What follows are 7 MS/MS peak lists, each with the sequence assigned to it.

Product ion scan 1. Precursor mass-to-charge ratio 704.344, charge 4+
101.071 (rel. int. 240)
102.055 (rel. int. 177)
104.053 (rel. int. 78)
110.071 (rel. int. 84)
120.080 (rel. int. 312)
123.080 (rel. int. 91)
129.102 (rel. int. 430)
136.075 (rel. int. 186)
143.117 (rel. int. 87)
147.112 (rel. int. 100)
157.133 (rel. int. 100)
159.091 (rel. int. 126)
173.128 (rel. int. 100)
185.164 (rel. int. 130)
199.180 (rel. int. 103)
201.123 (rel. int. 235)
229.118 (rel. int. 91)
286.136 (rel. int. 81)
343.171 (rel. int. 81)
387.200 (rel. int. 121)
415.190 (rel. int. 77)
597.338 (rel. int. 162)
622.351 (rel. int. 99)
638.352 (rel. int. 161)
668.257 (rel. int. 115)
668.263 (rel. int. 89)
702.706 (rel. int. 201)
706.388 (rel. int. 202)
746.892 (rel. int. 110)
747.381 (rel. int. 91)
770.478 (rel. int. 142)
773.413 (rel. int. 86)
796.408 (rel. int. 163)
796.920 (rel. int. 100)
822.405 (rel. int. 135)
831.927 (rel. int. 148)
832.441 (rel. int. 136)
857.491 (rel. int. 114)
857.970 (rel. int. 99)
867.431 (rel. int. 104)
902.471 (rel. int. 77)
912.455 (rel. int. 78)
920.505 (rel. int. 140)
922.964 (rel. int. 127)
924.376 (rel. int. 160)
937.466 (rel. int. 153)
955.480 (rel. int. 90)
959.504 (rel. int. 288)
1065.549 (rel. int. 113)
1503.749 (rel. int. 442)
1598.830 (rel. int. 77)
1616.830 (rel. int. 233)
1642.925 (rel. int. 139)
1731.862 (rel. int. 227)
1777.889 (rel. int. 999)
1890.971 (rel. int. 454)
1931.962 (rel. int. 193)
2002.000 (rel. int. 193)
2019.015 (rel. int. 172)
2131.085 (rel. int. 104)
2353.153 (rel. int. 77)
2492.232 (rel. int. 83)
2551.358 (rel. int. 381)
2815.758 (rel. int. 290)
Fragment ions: 101.071 is immonium Q, 102.055 is a1, 110.071 is immonium H, 129.102 is y1-H2O, 136.075 is immonium Y, 147.112 is y1, 286.136 is DAV internal, 668.263 is b6, 746.892 is y13++, 796.408 is y14++, 831.927 is y15++, 924.376 is b8, 937.466 is y8, 1065.549 is y9, 1777.889 is y16, 1890.971 is y17, 2002.000 is y18-NH3, 2019.015 is y18
Top hit: EHASNEQQLDAVNEAIKAYEGQIEK (prob. 0.90)
Elemental formula: C119H188N34O45

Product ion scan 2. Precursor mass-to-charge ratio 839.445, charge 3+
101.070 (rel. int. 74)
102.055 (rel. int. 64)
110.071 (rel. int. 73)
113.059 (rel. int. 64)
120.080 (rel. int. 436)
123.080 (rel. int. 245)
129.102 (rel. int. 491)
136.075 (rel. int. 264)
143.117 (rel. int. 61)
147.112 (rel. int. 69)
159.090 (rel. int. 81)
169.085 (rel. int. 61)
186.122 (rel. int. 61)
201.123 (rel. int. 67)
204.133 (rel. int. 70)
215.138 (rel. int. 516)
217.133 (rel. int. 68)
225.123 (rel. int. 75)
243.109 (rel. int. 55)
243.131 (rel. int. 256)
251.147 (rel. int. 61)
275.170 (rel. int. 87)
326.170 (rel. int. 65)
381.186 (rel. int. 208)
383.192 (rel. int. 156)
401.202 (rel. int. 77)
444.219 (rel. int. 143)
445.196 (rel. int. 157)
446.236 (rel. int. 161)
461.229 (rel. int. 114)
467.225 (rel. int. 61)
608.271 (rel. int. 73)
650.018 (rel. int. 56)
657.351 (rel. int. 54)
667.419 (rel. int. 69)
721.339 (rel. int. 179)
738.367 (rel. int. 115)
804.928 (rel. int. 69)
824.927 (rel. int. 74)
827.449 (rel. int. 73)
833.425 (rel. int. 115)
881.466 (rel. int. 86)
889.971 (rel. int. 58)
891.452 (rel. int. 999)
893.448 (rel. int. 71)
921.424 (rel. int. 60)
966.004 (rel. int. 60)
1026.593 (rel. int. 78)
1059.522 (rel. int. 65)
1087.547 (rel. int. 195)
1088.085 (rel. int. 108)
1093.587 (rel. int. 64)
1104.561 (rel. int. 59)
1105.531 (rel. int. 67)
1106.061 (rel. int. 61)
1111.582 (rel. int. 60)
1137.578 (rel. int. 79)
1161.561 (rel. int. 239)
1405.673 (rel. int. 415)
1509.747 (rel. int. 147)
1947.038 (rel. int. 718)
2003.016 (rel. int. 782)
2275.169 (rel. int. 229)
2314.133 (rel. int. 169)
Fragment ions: 102.055 is a1, 120.080 is immonium F, 129.102 is y1-H2O, 147.112 is y1, 186.122 is y2-H2O, 204.133 is y2, 215.138 is a2, 225.123 is b2-H2O, 243.109 is GNA internal, 243.131 is b2, 275.170 is y3, 326.170 is b3-H2O, 383.192 is b4-H2O, 401.202 is b4, 446.236 is y9++, 461.229 is y5, 608.271 is y6, 657.351 is y7-CH4SO, 721.339 is y7, 738.367 is b8-H2O, 804.928 is b16-NH3++, 833.425 is precursor-H2O+++, 889.971 is b18-NH3++, 891.452 is y9, 1087.547 is y11-NH3, 1093.587 is b11-H2O, 1104.561 is y11, 1111.582 is b11, 1137.578 is y23++, 1161.561 is y12, 1509.747 is b15-NH3, 2003.016 is y20
Top hit: ELTGLGNALKNPFGNVGLLM(+15.99)GEAGK (prob. 0.90)
Elemental formula: C110H182N30O35S

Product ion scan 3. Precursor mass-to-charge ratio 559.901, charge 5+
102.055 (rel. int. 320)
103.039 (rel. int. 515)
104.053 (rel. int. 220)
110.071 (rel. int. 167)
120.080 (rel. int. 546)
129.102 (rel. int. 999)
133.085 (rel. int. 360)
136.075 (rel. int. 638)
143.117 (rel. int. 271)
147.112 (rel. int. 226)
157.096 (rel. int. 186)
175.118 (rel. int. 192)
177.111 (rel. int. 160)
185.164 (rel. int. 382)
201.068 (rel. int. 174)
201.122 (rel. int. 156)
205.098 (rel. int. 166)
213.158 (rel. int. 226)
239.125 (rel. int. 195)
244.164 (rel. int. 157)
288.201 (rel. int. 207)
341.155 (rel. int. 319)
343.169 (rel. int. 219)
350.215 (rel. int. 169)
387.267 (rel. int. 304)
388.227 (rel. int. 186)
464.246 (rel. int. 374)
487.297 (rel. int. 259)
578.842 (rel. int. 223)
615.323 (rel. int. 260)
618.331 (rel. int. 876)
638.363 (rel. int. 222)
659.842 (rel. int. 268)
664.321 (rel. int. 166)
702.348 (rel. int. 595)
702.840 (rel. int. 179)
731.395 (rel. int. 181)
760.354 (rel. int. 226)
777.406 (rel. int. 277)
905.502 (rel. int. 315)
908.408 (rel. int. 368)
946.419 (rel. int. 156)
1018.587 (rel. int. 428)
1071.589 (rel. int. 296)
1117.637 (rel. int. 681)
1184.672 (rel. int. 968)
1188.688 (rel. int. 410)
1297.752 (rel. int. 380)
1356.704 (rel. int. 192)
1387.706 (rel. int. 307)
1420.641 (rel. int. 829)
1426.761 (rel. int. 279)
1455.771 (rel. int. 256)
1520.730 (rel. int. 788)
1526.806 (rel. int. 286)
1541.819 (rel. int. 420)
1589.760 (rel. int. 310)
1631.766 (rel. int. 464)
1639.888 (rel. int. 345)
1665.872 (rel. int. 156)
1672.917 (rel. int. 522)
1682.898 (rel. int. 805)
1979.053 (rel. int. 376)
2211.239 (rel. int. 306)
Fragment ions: 102.055 is immonium E, 110.071 is immonium H, 129.102 is y1-H2O, 136.075 is immonium Y, 147.112 is y1, 185.164 is a2, 213.158 is b2, 350.215 is b3, 464.246 is y4, 638.363 is y12++, 659.842 is b12++, 664.321 is y6, 777.406 is y7, 905.502 is y8, 1018.587 is y9, 1188.688 is y11, 1387.706 is b13-H2O, 1520.730 is b14, 1589.760 is b15-H2O
Top hit: VIHLSNLPHSGYSDSAVLKLAEPYGK (prob. 0.90)
Elemental formula: C127H199N33O38

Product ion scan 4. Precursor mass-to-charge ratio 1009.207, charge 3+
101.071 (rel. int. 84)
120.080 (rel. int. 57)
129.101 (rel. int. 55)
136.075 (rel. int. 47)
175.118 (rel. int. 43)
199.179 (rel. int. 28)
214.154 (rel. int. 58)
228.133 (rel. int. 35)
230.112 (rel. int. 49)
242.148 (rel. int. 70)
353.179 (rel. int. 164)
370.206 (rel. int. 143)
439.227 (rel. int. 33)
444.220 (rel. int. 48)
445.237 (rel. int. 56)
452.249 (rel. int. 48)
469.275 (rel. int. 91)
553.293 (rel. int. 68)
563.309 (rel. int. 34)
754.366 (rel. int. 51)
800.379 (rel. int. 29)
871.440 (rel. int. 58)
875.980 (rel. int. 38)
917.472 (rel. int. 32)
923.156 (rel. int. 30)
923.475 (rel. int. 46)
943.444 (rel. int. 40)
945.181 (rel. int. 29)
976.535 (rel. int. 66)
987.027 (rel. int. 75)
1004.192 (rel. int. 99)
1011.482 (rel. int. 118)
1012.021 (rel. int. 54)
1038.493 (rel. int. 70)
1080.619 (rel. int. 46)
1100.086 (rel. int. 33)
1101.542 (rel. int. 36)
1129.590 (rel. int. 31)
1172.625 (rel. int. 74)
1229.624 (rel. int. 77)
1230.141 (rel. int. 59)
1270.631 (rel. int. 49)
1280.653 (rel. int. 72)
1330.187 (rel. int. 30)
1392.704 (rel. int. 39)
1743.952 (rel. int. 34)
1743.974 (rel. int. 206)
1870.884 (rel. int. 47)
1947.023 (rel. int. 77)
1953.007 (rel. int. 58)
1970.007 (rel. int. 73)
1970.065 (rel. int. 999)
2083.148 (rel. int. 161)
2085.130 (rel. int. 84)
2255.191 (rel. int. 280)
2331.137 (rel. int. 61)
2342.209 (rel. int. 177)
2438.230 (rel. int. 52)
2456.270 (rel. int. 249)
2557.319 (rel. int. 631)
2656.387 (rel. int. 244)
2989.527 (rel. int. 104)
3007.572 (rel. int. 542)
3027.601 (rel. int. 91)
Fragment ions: 101.071 is a1, 175.118 is y1, 214.154 is a2, 228.133 is QV internal, 242.148 is b2, 353.179 is b3-NH3, 370.206 is b3, 452.249 is b4-NH3, 469.275 is b4, 553.293 is b5-NH3, 563.309 is y5, 754.366 is b7-NH3, 943.444 is b9, 976.535 is y9, 1743.974 is y16, 1970.065 is y18, 2083.148 is y19, 2255.191 is y21, 2342.209 is y22, 2456.270 is y23, 2557.319 is y24, 2656.387 is y25
Top hit: QLQVTNSGDIPEPITTEILGEKVLSSTR (prob. 0.90)
Elemental formula: C130H221N35O47

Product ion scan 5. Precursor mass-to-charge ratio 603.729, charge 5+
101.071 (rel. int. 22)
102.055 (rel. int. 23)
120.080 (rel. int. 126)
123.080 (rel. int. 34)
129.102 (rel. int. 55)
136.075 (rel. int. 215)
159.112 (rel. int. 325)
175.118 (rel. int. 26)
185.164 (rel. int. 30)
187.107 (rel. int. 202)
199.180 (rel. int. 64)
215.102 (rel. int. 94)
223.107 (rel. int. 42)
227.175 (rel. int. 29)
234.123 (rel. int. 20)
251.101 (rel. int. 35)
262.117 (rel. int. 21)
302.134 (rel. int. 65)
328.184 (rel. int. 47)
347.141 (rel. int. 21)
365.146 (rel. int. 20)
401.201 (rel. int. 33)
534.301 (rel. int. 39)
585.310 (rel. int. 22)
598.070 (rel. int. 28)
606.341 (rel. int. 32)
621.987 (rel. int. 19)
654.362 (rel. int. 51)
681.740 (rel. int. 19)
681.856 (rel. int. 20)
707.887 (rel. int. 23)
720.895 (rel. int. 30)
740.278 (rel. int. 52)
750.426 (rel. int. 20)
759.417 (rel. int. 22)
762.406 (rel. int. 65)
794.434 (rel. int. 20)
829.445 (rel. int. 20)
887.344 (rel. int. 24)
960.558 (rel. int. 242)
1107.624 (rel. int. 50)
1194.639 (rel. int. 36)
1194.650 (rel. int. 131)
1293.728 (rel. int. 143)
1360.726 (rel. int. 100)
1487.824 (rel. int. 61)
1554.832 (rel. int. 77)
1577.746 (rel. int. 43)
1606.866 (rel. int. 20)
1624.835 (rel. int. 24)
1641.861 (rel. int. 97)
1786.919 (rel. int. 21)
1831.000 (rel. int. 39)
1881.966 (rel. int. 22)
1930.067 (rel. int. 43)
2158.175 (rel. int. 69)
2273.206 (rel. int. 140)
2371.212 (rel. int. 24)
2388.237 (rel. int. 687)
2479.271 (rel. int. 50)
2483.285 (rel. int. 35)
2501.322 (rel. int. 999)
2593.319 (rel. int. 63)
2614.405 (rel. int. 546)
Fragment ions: 101.071 is immonium Q, 136.075 is immonium Y, 159.112 is a2, 175.118 is y1, 187.107 is b2, 199.180 is IL-CO internal, 215.102 is VD internal, 227.175 is IL internal, 302.134 is b3, 328.184 is DVI internal, 401.201 is b4, 1194.639 is y21++, 1360.726 is y12, 1831.000 is y16, 1930.067 is y17, 2158.175 is y19, 2273.206 is y20, 2371.212 is y21-NH3, 2388.237 is y21, 2483.285 is y22-H2O, 2501.322 is y22, 2614.405 is y23
Top hit: SVDVILDDDLVDKVKPGDRIQVVGTYR (prob. 0.90)
Elemental formula: C132H220N36O44

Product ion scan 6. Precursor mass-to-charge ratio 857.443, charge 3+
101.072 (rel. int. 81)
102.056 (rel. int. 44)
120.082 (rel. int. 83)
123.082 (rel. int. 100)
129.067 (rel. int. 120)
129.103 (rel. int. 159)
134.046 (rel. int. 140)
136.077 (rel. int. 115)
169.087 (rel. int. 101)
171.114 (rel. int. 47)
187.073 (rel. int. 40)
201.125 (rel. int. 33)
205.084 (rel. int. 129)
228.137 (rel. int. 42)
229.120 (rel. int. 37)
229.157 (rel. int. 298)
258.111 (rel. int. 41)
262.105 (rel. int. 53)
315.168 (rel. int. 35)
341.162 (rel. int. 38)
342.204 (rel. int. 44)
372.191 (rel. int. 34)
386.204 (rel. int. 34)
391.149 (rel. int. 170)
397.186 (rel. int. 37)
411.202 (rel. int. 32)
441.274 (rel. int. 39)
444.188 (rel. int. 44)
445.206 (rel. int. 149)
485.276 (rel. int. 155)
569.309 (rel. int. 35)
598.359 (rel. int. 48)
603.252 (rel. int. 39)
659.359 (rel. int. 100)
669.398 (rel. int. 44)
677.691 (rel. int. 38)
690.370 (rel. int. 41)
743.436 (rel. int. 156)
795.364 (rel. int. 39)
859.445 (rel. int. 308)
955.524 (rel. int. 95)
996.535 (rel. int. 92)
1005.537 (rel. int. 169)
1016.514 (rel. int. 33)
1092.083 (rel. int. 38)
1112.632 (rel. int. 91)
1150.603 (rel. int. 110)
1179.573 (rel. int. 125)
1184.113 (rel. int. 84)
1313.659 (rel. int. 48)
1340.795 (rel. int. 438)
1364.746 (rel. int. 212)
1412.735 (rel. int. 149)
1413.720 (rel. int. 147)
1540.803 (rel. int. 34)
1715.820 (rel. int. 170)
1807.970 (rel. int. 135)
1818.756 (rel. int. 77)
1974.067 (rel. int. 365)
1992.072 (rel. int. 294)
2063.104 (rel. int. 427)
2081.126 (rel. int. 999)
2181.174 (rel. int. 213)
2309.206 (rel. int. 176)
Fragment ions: 101.072 is GA-CO internal, 102.056 is immonium E, 129.067 is GA internal, 134.046 is y1, 136.077 is immonium Y, 171.114 is VA internal, 187.073 is y2-H2O, 201.125 is LS internal, 205.084 is y2, 229.120 is VE internal, 258.111 is EGA internal, 262.105 is y3, 391.149 is y4, 996.535 is b18-H2O++, 1005.537 is b18++, 1150.603 is b10, 1313.659 is b11, 1412.735 is b12, 1540.803 is b13, 1807.970 is b16, 1992.072 is b18-H2O, 2063.104 is b19-H2O, 2081.126 is b19, 2309.206 is b21
Top hit: LRAYLSEGPYYVKPVATTAVEGAD (prob. 0.90)
Elemental formula: C117H180N28O37

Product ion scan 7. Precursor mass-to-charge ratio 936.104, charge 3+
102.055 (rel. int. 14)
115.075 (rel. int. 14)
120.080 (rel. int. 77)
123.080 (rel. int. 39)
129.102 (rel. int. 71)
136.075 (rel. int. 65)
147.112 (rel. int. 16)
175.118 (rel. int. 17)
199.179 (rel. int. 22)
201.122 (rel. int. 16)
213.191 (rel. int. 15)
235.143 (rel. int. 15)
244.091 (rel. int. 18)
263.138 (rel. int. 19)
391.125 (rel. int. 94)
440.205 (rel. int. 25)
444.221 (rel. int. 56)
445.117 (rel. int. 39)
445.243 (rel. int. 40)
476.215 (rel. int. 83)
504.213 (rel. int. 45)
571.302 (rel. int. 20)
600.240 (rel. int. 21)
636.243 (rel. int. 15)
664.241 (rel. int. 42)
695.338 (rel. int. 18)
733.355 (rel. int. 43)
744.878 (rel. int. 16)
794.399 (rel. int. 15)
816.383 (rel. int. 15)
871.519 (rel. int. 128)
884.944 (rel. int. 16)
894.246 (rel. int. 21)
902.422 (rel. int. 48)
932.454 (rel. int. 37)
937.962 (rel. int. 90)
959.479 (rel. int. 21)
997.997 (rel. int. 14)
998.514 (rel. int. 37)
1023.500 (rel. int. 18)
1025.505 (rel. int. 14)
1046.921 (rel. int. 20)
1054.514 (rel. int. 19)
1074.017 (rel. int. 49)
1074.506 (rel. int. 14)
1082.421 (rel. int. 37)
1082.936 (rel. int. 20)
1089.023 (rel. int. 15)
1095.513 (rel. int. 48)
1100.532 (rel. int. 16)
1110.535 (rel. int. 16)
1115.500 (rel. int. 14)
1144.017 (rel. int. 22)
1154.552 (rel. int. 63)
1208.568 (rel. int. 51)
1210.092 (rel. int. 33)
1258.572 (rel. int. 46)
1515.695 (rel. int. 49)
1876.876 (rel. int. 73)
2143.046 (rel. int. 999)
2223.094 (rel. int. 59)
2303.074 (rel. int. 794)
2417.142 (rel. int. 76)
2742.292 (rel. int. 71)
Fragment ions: 102.055 is immonium E, 175.118 is y1, 244.091 is b3, 391.125 is b4, 476.215 is a5, 504.213 is b5, 600.240 is b6-CH4SO, 636.243 is a6, 664.241 is b6, 733.355 is y6, 1023.500 is y18++, 2143.046 is y19, 2303.074 is y20
Top hit: AGDM(+15.99)IC(+57.02)PEC(+57.02)GLVVGDRVIDVGSEWR (prob. 0.90)
Elemental formula: C117H188N34O40S3

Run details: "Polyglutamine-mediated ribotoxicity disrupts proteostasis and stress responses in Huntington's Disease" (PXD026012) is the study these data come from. The study's record names Homo sapiens and Mus musculus. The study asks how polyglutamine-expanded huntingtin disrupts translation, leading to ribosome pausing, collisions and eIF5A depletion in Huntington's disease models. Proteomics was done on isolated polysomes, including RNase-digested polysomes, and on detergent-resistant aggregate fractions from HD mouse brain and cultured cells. Digestion of the proteins employed trypsin. Peaks come from MaxQuant's processed lists, in which most multiply charged fragments are given as 1+.